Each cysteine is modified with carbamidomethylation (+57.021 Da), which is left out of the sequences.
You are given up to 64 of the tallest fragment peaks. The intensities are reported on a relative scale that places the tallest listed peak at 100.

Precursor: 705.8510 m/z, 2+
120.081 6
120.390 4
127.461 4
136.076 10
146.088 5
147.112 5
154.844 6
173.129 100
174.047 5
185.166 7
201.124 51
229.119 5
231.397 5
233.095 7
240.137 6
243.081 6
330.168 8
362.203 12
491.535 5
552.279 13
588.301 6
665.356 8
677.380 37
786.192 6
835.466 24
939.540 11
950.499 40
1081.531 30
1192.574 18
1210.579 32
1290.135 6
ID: SIEMDGLLW[+3.9949]GASK [very likely, 90%]
Chemical formula: C61H99N15O21S | Monoisotopic mass: 1409.6861 Da | Precursor error: +1.0 ppm | Intensity explained: 70% | Source protein: Elongation factor 1-beta' (LOC113507643, A0A7E5WZM8) | Position in protein: 163-175 | Species: Trichoplusia ni
Ions assigned:
y_1 147.112
a_2 173.129
b_2 201.124
b_3 330.168
y_4 362.203
y_5 552.279
y_6 665.356
y_8 835.466
y_9 950.499
y_10 1081.531
y_11-H2O 1192.574
y_11 1210.579

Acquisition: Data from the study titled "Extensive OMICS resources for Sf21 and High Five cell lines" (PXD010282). Organisms in this study: Spodoptera frugiperda and Trichoplusia ni. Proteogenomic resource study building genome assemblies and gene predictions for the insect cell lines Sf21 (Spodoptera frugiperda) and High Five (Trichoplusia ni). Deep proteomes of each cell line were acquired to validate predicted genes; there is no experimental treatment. Sample details: strain: High Five; material: cells; extract: tryptic peptides, high pH reversed-phase prefractionated; method: MaxQuant Andromeda peak list, HCD FTMS. Proteins were proteolysed with trypsin. Where isotope peaks gave a fragment's charge, it was converted to its singly charged m/z.